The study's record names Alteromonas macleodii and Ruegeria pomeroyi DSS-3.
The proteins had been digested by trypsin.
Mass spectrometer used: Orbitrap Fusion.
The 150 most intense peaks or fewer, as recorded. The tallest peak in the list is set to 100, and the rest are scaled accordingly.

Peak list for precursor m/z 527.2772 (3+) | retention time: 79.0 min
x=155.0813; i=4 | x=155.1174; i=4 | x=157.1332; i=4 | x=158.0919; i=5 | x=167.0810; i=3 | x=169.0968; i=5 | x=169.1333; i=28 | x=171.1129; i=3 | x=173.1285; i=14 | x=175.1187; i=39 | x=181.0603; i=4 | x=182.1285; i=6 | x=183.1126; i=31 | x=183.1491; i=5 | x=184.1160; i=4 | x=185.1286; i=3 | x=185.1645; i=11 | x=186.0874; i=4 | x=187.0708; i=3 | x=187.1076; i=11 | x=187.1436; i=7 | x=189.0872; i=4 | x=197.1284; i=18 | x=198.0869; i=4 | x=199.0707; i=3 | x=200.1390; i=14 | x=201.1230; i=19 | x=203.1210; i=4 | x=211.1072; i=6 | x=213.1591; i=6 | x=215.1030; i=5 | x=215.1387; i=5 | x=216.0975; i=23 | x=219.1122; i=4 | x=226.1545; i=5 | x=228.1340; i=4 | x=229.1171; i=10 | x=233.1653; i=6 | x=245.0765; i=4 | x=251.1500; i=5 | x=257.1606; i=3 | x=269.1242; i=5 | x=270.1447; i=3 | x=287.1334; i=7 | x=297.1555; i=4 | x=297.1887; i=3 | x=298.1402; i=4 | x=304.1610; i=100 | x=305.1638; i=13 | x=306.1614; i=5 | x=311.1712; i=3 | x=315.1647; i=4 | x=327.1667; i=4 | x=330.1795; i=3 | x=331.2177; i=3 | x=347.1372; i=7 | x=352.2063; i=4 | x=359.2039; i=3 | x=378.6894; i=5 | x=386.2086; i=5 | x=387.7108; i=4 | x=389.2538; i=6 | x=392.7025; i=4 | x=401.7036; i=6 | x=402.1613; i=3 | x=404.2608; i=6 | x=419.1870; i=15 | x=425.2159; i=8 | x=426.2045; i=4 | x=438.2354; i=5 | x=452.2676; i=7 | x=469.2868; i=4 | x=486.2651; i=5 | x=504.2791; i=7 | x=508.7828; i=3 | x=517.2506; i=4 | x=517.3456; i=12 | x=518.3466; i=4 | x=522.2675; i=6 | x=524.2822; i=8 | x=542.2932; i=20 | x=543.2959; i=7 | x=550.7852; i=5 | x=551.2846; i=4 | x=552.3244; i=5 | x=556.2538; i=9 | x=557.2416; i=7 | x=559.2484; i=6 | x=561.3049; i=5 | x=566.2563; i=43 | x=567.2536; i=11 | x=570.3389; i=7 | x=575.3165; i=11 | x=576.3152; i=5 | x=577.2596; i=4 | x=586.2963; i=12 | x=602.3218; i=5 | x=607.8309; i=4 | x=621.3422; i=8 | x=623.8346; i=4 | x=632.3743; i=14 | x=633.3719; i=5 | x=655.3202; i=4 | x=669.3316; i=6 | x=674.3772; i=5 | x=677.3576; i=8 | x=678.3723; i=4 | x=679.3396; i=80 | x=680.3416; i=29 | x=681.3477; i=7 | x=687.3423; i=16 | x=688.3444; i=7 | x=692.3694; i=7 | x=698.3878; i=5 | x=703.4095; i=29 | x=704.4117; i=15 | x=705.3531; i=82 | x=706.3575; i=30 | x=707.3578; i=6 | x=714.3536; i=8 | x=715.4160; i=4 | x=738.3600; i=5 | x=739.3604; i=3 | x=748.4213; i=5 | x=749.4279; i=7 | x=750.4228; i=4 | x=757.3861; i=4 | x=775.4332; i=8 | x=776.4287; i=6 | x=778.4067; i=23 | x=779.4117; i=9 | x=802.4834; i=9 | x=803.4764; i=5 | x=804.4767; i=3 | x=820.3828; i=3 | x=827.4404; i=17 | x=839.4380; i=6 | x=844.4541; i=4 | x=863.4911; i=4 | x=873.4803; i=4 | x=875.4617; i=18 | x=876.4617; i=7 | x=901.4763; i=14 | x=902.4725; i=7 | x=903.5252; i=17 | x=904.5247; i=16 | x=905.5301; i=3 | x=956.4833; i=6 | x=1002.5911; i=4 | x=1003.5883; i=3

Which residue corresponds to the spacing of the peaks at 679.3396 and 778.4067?
The gap amounts to 99.0671; the matching residue is valine (V) at residue mass 99.0684.

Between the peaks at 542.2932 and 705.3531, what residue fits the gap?
The peaks are 163.0599 apart, matching tyrosine (Y) with residue mass 163.0633.

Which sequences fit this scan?
KPATGSYPVLFDER [99%]

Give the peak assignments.
y1-NH3 = 158.0919, PA internal = 169.0968, PV-CO internal = 169.1333, y1 = 175.1187, VL-CO internal = 185.1645, PV internal = 197.1284, VL internal = 213.1591, b2 = 226.1545, b5 2+ = 228.1340, DE internal = 245.0765, PAT internal = 270.1447, y2-NH3 = 287.1334, b3 = 297.1887, y2 = 304.1610, y2 iso1 = 305.1638, PATG internal = 327.1667, b8-H2O 2+ = 392.7025, b8 2+ = 401.7036, y3-NH3 = 402.1613, y3 = 419.1870, y7 2+ = 438.2354, b6-H2O = 524.2822, b6 = 542.2932, b6 iso1 = 543.2959, y4 = 566.2563, PATGSY internal = 577.2596, a7 = 677.3576, y5 = 679.3396, y5 iso1 = 680.3416, y5 iso2 = 681.3477, b7-H2O = 687.3423, b7-H2O iso1 = 688.3444, b7 = 705.3531, b7 iso1 = 706.3575, b7 iso2 = 707.3578, y6 = 778.4067, y6 iso1 = 779.4117, a9 = 873.4803, y7 = 875.4617, y7 iso1 = 876.4617, b9 = 901.4763
Likely also present: KQVSQMVTVADLTR [z=3] - b2 = 257.1606, y4 = 504.2791, y5 = 575.3165, y6 = 674.3772, y7 = 775.4332, b8 = 902.4725